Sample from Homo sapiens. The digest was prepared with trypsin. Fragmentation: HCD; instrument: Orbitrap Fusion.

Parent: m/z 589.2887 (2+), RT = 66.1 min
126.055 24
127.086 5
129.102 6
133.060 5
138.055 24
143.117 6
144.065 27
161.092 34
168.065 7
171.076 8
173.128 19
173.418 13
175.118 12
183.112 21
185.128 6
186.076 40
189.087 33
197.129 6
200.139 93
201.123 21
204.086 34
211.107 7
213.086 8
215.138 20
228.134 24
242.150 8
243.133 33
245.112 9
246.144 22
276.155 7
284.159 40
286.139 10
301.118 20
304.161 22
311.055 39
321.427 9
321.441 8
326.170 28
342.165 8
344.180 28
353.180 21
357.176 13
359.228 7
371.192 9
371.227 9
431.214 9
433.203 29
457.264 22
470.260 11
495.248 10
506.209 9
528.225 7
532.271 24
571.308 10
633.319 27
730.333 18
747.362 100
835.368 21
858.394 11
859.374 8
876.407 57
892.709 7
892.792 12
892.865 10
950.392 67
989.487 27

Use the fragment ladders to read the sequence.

Converting the precursor at m/z 589.2887 (2+) to neutral mass gives 1176.563 Da.

y-ion series, C-terminus onward, starting at 19.018 (water plus a proton):
y1 175.118: +156.100 = R
y2 304.161: +129.043 = E
y3 433.203: +129.042 = E
y4 532.271: +99.068 = V
y5 633.319: +101.048 = T
y6 747.362: +114.043 = N
y7 876.407: +129.045 = E
y8 989.487: +113.080 = L/I
Subtract the last y ion from the whole peptide (MH+): 188.08 = a gap (could be S + T, in either order)

b ions: N-terminus first, starting mass one proton (1.007):
b2 189.087: +188.080 = a gap (could be G + M, or S + T, in either order)
b4 431.214: +242.127 = a gap (could be E + L/I, or K + N, in either order)

That gives <188.080>LENTVEER; these steps do not settle the rest. Leu and Ile weigh the same, so both are written L.

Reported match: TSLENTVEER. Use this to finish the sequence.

188.080 = TS (calculated 188.080)
The peptide's calculated mass is 1176.562 Da.

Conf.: confident
Fragment assignments: 747.362 = y6, 876.407 = y7, 284.159 = b3-H2O, 161.092 = a2, 189.087 = b2, 433.203 = y3, 633.319 = y5, 989.487 = y8, 532.271 = y4, 304.161 = y2, 730.333 = y6-NH3, 357.176 = internal LEN, 175.118 = y1, 858.394 = y7-H2O, 495.248 = y8++, 431.214 = b4, 171.076 = b2-H2O, 859.374 = y7-NH3, 528.225 = b5-NH3